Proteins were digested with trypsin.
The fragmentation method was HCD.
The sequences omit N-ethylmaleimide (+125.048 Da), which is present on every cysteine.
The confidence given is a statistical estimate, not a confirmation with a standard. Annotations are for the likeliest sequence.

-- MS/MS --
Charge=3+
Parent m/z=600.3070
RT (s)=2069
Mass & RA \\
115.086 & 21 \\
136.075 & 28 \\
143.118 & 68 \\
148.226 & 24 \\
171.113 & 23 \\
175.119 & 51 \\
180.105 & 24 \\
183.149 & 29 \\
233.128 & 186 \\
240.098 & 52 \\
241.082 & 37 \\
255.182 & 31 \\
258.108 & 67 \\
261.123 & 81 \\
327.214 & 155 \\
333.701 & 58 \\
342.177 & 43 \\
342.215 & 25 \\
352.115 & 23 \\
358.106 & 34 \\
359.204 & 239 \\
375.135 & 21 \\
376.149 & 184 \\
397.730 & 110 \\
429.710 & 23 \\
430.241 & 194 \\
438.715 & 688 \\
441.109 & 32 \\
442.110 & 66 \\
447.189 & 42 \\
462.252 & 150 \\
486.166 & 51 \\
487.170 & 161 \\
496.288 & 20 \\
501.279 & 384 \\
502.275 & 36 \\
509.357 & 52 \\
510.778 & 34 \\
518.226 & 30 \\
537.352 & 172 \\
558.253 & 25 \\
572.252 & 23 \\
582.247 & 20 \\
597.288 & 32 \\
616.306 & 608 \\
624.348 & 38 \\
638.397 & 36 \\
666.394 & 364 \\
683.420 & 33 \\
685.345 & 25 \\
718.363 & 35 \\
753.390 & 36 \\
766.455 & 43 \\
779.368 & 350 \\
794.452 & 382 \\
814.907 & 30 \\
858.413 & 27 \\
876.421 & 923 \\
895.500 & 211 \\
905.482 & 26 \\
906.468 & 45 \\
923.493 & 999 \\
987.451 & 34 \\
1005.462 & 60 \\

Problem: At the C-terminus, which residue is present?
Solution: The residue is arginine (R).

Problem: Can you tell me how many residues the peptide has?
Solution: Its length is 16 residues.

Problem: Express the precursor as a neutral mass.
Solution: Take the m/z, subtract 1.00728, multiply what remains by 3, and you get 1797.899 Da.

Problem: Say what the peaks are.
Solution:
136.075	immonium Y
143.118	a_2+
171.113	b_2+
175.119	y_1+
180.105	y_3++
233.128	int. PY-CO
240.098	int. EQ-H2O
258.108	int. EQ
261.123	int. PY
327.214	b_3+
333.701	b_6++
342.177	y_3-NH3+
359.204	y_3+
376.149	int. PYD
397.730	b_7++
429.710	y_8-H2O++
430.241	y_4+
438.715	y_8++
447.189	int. PYDA
462.252	b_8++
496.288	int. RPIE
501.279	y_5+
509.357	a_5+
510.778	b_9++
518.226	int. QEPY
537.352	b_5+
597.288	int. PIEQE
616.306	y_6+
638.397	a_6+
666.394	b_6+
685.345	b_12++
766.455	a_7+
779.368	y_7+
794.452	b_7+
814.907	y_14++
858.413	y_8-H2O+
876.421	y_8+
895.500	a_8+
905.482	b_8-H2O+
906.468	b_8-NH3+
923.493	b_8+
987.451	y_9-H2O+
1005.462	y_9+

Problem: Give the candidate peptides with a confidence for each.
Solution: AVRPIEQEPYDAAPSR, 0.99

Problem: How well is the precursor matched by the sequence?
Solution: Computed m/z 600.3076, giving -1.0 ppm error.